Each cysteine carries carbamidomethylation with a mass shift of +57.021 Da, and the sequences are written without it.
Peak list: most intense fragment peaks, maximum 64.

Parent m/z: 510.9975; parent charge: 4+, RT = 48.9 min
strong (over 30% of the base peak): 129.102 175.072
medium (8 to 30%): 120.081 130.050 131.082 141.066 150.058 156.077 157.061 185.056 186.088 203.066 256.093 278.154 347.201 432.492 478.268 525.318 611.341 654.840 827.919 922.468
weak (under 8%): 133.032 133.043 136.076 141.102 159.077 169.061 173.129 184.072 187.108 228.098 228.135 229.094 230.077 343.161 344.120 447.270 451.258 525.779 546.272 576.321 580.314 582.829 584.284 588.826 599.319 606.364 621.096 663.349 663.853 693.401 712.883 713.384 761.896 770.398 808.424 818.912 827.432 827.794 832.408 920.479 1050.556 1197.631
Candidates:
1) DSANNDVQFKNDSKSIKM [99%]
Mass error: +1.3 ppm | Source protein: Kinesin-like protein KIF20B isoform X1 (LOC113499871, A0A7E5W7P1) | Location: 756-773 | Species: Trichoplusia ni | Observed mass: 2039.961 Da | Residues whose order the peaks leave open: D1-S2, A3-N5, S15-I16
Annotation: immonium F (120.081); SA-CO internal (131.082); SA-H2O internal (141.066); y1 (150.058); SA internal (159.077); a2 (175.072); b2-H2O (185.056); AN internal (186.088); b2 (203.066); VQ internal (228.135); NN internal (229.094); ND internal (230.077); b3-H2O (256.093); y2 (278.154); DVQ internal (343.161); NND internal (344.120); y6++ (347.201); y4 (478.268); y9++ (525.779); y10++ (599.319); y5 (606.364); y11-NH3++ (654.840); y11++ (663.349); y11++ isotope (663.853); y6 (693.401); y12++ (712.883); y12++ isotope (713.384); y13++ (770.398); y7 (808.424); y14-NH3++ (818.912); y8 (922.468); y9 (1050.556); y10 (1197.631)

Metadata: The sample under study is from Trichoplusia ni. Sample details: strain: High Five cells; material: purified recombinant human UBR4/KCMF1/CALM1 complex with copurified insect proteins; extract: HisTrap affinity and size-exclusion purification. The proteins had been digested by Asp-N. Mass spectrometer Orbitrap Exploris 480, fragmentation HCD.